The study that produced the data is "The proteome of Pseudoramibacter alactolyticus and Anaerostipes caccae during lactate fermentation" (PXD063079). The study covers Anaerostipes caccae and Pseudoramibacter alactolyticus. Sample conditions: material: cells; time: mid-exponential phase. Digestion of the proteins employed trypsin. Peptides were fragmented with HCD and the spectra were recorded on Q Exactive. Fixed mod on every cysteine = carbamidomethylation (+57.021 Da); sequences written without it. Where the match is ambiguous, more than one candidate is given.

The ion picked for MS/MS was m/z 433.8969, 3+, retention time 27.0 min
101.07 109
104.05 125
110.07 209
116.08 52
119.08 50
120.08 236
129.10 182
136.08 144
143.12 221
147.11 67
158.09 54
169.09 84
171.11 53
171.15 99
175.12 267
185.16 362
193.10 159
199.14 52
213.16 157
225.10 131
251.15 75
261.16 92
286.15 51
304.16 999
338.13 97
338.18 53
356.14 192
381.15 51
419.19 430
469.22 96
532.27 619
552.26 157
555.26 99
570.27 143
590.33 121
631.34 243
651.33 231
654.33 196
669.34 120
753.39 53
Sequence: MSHITVVLDER - 99%
Modified residues: none
Chemical formula: C55H94N16O18S
Mass error: +2.8 ppm
Matched intensity: 72%
Order not shown by the fragments: M1-H3
Annotated peaks: 104.05 [M immonium], 110.07 [H immonium], 158.09 [y(1)-NH3], 171.15 [int(VV-CO)], 175.12 [y(1)], 185.16 [int(VL-CO)], 199.14 [int(VV)], 213.16 [int(VL)], 225.10 [int(SH)], 251.15 [int(HI)], 286.15 [y(2)-H2O], 304.16 [y(2)], 338.13 [b(3)-H2O], 338.18 [int(SHI)], 356.14 [b(3)], 419.19 [y(3)], 469.22 [b(4)], 532.27 [y(4)], 552.26 [b(5)-H2O], 570.27 [b(5)], 631.34 [y(5)], 651.33 [b(6)-H2O], 669.34 [b(6)]